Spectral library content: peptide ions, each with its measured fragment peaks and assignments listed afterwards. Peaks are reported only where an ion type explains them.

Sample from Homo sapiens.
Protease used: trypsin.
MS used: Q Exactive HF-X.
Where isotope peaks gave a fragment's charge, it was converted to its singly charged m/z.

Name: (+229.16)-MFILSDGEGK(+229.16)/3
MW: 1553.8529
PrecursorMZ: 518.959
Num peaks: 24
102.0552 13 immonium E
104.0531 31 immonium M
120.0811 15 immonium F
217.1529 2 y2++
230.1710 60 tag ion
260.0888 3 int. SDG
333.2168 6 a1
359.2502 2 y1-NH3
361.2118 26 b1
374.2448 4 int. FIL
376.2769 100 y1
433.2985 63 y2
480.2858 9 a2
508.2802 67 b2
544.3317 4 y3-H2O
562.3417 7 y3
593.3727 20 a3
619.3633 13 y4
621.3676 76 b3
716.3829 2 y5-H2O
734.3911 3 y5
734.4500 4 b4
803.4133 3 y6-H2O
821.4230 3 y6
Confidence in the match: 0.99

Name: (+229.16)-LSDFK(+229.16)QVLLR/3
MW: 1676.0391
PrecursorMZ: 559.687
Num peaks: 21
101.0711 4 immonium Q
112.0871 4 immonium R-NH3
120.0810 14 immonium F
158.0928 9 y1-NH3
175.1194 53 y1
230.1708 100 tag ion
271.1772 6 y2-NH3
288.2043 3 y2
315.2601 8 a1
343.2550 11 b1
384.2608 4 y3-NH3
401.2883 5 y3
430.2869 4 b2
500.3563 4 y4
545.3145 35 b3
628.4179 5 y5
692.3845 3 b4
1021.6463 5 a5
1049.6418 28 b5
1149.7079 11 a6
1177.7013 46 b6
Confidence in the match: 0.99